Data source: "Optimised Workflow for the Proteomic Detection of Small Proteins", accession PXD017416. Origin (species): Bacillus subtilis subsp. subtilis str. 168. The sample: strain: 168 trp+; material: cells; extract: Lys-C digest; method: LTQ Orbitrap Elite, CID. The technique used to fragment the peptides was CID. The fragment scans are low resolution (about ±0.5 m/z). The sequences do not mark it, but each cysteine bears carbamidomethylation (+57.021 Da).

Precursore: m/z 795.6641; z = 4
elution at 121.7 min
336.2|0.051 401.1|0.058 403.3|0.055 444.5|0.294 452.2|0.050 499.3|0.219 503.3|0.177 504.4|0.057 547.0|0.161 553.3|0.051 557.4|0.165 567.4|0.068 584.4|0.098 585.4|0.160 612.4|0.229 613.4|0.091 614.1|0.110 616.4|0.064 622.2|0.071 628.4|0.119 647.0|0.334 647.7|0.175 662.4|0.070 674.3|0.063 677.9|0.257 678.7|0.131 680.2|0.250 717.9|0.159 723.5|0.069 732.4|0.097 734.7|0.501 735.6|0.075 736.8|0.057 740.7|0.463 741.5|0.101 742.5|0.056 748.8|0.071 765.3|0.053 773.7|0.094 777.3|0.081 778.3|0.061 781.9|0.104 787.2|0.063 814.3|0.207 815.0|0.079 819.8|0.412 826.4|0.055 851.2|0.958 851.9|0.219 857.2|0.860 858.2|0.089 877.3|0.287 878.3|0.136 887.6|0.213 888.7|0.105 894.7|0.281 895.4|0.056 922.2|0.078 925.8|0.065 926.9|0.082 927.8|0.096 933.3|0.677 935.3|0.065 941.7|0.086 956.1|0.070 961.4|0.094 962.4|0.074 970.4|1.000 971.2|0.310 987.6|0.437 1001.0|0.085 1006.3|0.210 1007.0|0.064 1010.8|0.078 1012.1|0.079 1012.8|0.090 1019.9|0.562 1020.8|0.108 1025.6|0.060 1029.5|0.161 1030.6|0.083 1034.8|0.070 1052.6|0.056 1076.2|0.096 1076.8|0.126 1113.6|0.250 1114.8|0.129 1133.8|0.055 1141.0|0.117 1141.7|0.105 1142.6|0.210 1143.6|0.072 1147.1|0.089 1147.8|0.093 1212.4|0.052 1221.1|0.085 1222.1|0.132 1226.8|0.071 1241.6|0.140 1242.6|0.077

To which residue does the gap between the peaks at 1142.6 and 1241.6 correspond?
The gap is 99.0, which matches valine (V), residue mass 99.1.

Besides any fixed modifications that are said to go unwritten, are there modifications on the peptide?
Modifications to report: none.

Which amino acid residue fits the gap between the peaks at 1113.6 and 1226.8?
It works out to 113.2, which fits leucine or isoleucine (L/I) (residue mass 113.1).

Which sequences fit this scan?
YGYDIQCEIVGEDGIIKLPEPSSISLRK
Posterior probability: 0.99

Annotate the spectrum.
503.3 (y4), 887.6 (y8), 444.5 (y8++), 1113.6 (y10 +PE), 557.4 (y10++), 1226.8 (y11 +L), 614.1 (y11++), 734.7 (y13++ +IK), 819.8 (y15++ +GI), 877.3 (y16++ +D), 941.7 (y17++ +E), 970.4 (y18++ +G), 647.0 (y18+++), 1019.9 (y19++ +V), 1076.2 (y20++ +I), 1141.0 (y21++ +E), 987.6 (y26+++), 499.3 (b4), 612.4 (b5 +I), 1029.5 (b8 +QCE), 1142.6 (b9 +I), 1241.6 (b10 +V), 1147.1 (b20++), 723.5 (b6-NH3), 584.4 (a5), 857.2 (b15++ or y23+++), 504.4 (y4 13C), 613.4 (b5 13C), 888.7 (y8 13C), 1030.6 (b8 13C), 1114.8 (y10 13C), 1143.6 (b9 13C), 1242.6 (b10 13C)

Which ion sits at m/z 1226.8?
The ion at m/z 1226.8 is y11, corresponding to the last 11 residues (LPEPSSISLRK), charge 1+.

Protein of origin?
Inositol 2-dehydrogenase/D-chiro-inositol 3-dehydrogenase (iolG, P26935), residues 233 to 260.

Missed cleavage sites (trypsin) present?
After K17 and R27; 2 in total.

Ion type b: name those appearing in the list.
b4, b5, b8, b9, b10 and b20.